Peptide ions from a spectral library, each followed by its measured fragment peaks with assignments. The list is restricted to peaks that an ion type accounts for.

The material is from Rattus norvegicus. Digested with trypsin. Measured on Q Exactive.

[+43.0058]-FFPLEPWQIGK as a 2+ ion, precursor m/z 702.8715
101.071 (169) imm(Q)
120.081 (8734) imm(F)
129.102 (475) y1-H2O
130.087 (199) y1-NH3
147.113 (498) y1
159.091 (211) imm(W)
163.086 (5493) a1
183.149 (4191) int PL-CO
186.124 (391) y2-H2O
191.081 (6825) b1
204.134 (1905) y2
211.144 (3293) int PL
217.133 (265) int FP-CO
243.133 (205) int LE
245.128 (283) int FP
256.144 (363) int PW-CO
284.138 (1280) int PW
315.145 (384) int WQ
317.218 (1047) y3
338.149 (944) b2
340.187 (3662) int PLE
358.213 (204) int FPL
412.197 (4079) int PWQ
427.266 (188) y4-H2O
428.251 (513) y4-NH3
435.204 (200) b3
445.277 (1229) y4
487.256 (422) int FPLE
525.284 (1438) int PWQI
541.238 (267) int EPWQ
631.355 (554) y5
711.375 (230) y6-NH3
728.408 (9999) y6
751.377 (1500) int PLEPWQ
839.439 (1765) y7-H2O
857.452 (2964) y7
970.530 (2451) y8
1067.586 (8695) y9
1214.651 (458) y10
Estimated confidence: probable, 90%

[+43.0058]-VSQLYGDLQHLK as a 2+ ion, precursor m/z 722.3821
101.071 (2355) imm(Q)
110.072 (869) imm(H)
115.087 (4150) a1
129.102 (1611) y1-H2O
136.076 (735) imm(Y)
143.081 (5195) b1
147.113 (1266) y1
198.087 (536) int SQ-H2O
212.102 (466) b2-H2O
214.155 (836) int QL-CO
216.098 (5039) int SQ
230.114 (806) b2
242.150 (1020) int QL
251.150 (715) int HL
260.196 (768) y2
329.182 (1224) int SQL
340.161 (1583) b3-H2O
358.173 (3176) b3
397.255 (2223) y3
471.256 (1534) b4
487.255 (497) y8²⁺
525.308 (447) y4
638.394 (1279) y5
651.343 (530) y11²⁺
753.420 (393) y6
810.448 (6386) y7
973.509 (9999) y8
1029.516 (1084) b9-H2O
1086.595 (3938) y9
1196.637 (1115) y10-H2O
Estimated confidence: probable, 90%